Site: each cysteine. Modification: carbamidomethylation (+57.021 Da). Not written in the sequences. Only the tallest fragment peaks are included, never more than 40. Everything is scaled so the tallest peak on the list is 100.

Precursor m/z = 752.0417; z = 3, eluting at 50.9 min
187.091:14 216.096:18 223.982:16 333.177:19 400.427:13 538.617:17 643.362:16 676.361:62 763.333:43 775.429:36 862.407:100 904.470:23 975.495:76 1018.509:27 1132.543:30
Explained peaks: 333.177 = y3; 676.361 = y6; 775.429 = y7; 904.470 = y8; 1018.509 = y9; 1132.543 = y10; 763.333 = b6; 862.407 = b7; 975.495 = b8; 216.096 = SQ internal
Likeliest peptide: AYDRQEVIFNNEVSQKGEK
Certainty: confident, 99%
Other candidates: nothing close
Modifications: none; Molecular formula: C97H152N28O34; Calculated mass: 2253.1026 Da; Mass error: +0.3 ppm; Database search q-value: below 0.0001; Species: Bacillus atrophaeus; Precursor neutral mass: 2253.103 Da; Residues the ladder does not order: A1-E6, S14-K16, G17-K19

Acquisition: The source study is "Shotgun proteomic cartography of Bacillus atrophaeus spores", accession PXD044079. Organism(s): Bacillus atrophaeus ATCC 9372. Sample conditions: strain: ATCC 9372; material: spores; extract: SDS-PAGE single band, trypsin digest. Digest: trypsin. Measurements were performed with Q Exactive HF as the instrument.